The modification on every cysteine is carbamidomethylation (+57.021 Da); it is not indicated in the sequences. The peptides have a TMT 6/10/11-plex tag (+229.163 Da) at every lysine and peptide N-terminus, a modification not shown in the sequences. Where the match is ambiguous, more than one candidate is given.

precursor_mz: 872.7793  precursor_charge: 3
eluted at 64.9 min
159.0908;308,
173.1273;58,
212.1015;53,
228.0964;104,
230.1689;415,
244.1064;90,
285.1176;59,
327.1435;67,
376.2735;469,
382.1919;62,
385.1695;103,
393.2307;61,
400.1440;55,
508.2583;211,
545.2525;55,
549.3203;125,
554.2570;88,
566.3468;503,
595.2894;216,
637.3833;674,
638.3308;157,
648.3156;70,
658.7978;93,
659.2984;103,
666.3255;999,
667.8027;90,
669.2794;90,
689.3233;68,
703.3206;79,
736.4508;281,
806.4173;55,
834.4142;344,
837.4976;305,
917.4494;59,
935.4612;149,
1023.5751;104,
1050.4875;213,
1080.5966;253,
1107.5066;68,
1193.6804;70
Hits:
  YDSAPATDGSGTALGWTVAW(kyn)K, probability 0.90
Precursor mass error: -4.3 ppm
Explained intensity: 85%
Bond coverage: 16 of 20
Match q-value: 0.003
Protein: Streptavidin (P22629)
Position in protein: 84-104
Taxon: Streptomyces avidinii
Observed mass: 2615.316 Da
Order taken from the database: P5-A6, S10-A13
Matched peaks: b4 (666.3255); y3 (637.3833); y2 (566.3468); y1 (376.2735); whole tag (230.1689); b6 (834.4142); imm. W (159.0908); y5 (837.4976); y4 (736.4508); y7 (1080.5966); b3 (595.2894); b8 (1050.4875); b2 (508.2583); a4 (638.3308); b7 (935.4612); y2-NH3 (549.3203); y6 (1023.5751); internal-PATD (385.1695); internal-GW (244.1064); b4-H2O (648.3156); y8 (1193.6804); b9 (1107.5066); b1 (393.2307); b7-H2O (917.4494); a6 (806.4173)

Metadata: The sample was prepared from Mus musculus. Sample details: material: CD4+ T cell blasts; extract: streptavidin affinity purification; mixed: p110δ-AviTag vs control pull-down, unstimulated vs TCR-stimulated. Enzyme used for proteolysis: trypsin. Fragmentation: HCD; instrument: Q Exactive Plus.